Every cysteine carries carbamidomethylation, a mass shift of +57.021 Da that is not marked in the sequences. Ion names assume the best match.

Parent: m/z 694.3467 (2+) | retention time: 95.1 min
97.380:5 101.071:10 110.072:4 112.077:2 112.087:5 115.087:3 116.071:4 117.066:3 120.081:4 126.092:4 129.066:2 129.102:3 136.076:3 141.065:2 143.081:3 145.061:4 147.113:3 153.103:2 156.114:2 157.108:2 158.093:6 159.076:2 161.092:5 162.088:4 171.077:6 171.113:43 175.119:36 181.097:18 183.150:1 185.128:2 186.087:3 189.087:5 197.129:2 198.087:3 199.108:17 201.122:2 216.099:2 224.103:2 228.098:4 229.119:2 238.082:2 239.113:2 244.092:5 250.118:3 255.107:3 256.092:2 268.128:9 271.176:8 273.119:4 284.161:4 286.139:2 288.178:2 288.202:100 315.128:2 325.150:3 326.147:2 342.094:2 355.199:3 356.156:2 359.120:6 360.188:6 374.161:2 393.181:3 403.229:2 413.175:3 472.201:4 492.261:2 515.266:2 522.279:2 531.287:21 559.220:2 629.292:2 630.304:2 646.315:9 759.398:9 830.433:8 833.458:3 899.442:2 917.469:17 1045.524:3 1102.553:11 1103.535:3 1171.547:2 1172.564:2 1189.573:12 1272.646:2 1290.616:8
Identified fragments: 175.119 is y1 +R | 288.202 is y2 +I | 403.229 is y3 +D | 531.287 is y4 +Q | 646.315 is y5 +D | 759.398 is y6 +I | 830.433 is y7 +A | 917.469 is y8 +S | 1045.524 is y9 +Q | 1102.553 is y10 +G | 1189.573 is y11 +S | 1290.616 is y12 +T | 199.108 is b2 +PT | 286.139 is b3 +S | 629.292 is b7 | 157.108 is y1-H2O | 158.093 is y1-NH3 | 271.176 is y2-NH3 | 181.097 is b2-H2O | 268.128 is b3-H2O | 325.150 is b4-H2O | 171.113 is a2 | 117.066 is int. SG-CO | 141.065 is int. SA-H2O | 145.061 is int. SG | 159.076 is int. SA | 161.092 is int. TS-CO | 171.077 is int. TS-H2O | 185.128 is int. AI | 186.087 is int. GQ | 189.087 is int. TS | 198.087 is int. QS-H2O | 201.122 is int. ID-CO | 216.099 is int. QS | 229.119 is int. ID | 244.092 is int. DQ | 255.107 is int. SGQ-H2O | 273.119 is int. SGQ | 359.120 is int. DQD | 472.201 is int. IDQD | 101.071 is immonium Q | 112.087 is immonium R-NH3
Leading candidate: PTSGQSAIDQDIR
Confidence in the match: 99%
Monoisotopic mass: 1386.6739 Da
From protein: Cilia- and flagella-associated protein 77 (CFAP77, A8IB22)
Organism: Chlamydomonas reinhardtii
Neutral mass: 1386.679 Da
Order taken from the database: none

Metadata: Biological source: Chlamydomonas reinhardtii. Proteolytic enzyme: trypsin. Fragmentation by HCD; spectra measured on Q Exactive HF.